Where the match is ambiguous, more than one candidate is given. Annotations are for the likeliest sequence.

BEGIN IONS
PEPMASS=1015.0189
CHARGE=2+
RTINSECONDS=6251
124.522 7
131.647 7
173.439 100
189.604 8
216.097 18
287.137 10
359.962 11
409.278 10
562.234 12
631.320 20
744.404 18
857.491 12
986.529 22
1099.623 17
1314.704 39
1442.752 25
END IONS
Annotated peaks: 631.320 y5 | 744.404 y6 +I | 857.491 y7 +I | 986.529 y8 +E | 1099.623 y9 +L | 1314.704 y11 +SQ | 1442.752 y12 +Q | 216.097 b2 +SQ | 287.137 b3 +A
What it could be:
  SQANSVQSQLEIIQEQAR [99%]
Precursor error: -0.2 ppm
Bond coverage: 9 of 17
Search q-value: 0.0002
Organism: Mus musculus

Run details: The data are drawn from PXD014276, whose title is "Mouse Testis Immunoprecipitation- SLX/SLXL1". The sample was obtained from Mus musculus. The sample: material: testis lysate; treatment: SLX/SLXL1 antibody immunoprecipitation. Digested with trypsin. Ions fragmented via HCD.